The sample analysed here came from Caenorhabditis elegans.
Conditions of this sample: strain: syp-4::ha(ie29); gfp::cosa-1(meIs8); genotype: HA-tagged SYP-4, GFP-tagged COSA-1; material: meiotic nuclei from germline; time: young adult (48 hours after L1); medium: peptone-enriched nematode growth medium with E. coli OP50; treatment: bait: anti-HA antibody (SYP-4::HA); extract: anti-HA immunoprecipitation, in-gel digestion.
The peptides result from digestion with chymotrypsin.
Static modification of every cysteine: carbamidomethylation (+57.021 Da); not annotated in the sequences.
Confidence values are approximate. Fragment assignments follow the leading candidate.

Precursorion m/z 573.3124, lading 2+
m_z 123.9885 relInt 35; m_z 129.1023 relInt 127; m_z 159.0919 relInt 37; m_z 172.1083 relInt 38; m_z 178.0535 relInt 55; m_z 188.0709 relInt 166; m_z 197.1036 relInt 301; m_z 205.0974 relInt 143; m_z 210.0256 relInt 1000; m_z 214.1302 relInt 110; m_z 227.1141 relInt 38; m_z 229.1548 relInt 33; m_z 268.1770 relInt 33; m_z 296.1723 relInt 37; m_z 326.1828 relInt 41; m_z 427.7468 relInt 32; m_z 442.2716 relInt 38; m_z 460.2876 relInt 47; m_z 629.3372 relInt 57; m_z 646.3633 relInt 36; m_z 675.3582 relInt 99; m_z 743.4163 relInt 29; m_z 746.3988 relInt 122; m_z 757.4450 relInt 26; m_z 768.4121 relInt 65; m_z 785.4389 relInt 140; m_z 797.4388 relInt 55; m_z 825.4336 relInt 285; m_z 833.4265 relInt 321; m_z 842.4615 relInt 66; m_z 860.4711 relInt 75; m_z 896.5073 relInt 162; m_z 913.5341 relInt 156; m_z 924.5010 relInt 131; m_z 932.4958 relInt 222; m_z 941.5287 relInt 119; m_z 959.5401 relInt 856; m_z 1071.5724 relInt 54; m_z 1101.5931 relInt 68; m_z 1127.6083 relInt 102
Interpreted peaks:
y8 833.4265
b2-NH3 197.1036
b9-NH3 825.4336
y9 932.4958
a10 913.5341
y1 205.0974
b8 785.4389
b10-NH3 924.5010
y7 746.3988
b10 941.5287
b2 214.1302
y6 675.3582
b9 842.4615
b8-NH3 768.4121
b7 629.3372
y10-NH3 1071.5724
imm W 159.0919
b3-NH3 296.1723
a8 757.4450
Assignment: GRVSATGRGVW
Conf.: 99%
Other candidates: none close
Modified residues: none | Chemical formula: C49H80N18O14 | Precursor error: +0.1 ppm | Matched intensity: 45% | Neutral mass: 1144.610 Da | Order not fixed by the main ion series: G1-R2, T6-G7